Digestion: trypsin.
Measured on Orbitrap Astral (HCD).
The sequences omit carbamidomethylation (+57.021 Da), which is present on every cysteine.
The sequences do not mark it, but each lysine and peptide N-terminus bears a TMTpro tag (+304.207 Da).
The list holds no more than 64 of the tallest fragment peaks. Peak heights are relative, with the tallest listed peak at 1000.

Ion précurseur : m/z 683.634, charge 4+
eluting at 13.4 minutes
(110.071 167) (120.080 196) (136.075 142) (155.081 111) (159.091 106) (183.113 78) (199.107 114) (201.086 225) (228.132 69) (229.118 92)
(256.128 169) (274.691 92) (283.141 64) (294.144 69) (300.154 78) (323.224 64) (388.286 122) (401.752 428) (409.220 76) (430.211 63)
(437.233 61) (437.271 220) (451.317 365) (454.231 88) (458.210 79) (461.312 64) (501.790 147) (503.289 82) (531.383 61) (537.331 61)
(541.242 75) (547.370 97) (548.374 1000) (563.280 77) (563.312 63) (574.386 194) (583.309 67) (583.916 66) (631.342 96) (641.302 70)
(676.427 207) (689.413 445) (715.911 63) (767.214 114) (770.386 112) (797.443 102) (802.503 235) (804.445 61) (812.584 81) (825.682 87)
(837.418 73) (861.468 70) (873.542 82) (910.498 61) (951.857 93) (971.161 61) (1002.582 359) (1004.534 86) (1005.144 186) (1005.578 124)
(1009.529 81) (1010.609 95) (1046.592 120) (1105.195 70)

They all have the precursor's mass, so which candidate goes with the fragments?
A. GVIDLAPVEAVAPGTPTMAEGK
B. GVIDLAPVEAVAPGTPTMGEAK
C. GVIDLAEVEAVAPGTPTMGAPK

The answer is GVIDLAEVEAVAPGTPTMGAPK, option C.

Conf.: 99%
Fragment assignments: int(PGT) = 256.128 | y2++ = 274.691 | int(DLA) = 300.154 | y1 = 451.317 | int(PGTPT) = 454.231 | int(PTMGA) = 458.210 | b2 = 461.312 | y7++ = 503.289 | y2 = 548.374 | b3 = 574.386 | y4 = 676.427 | b4 = 689.413 | y12++ = 715.911 | b5 = 802.503 | b6 = 873.542 | b7 = 1002.582 | y7 = 1005.578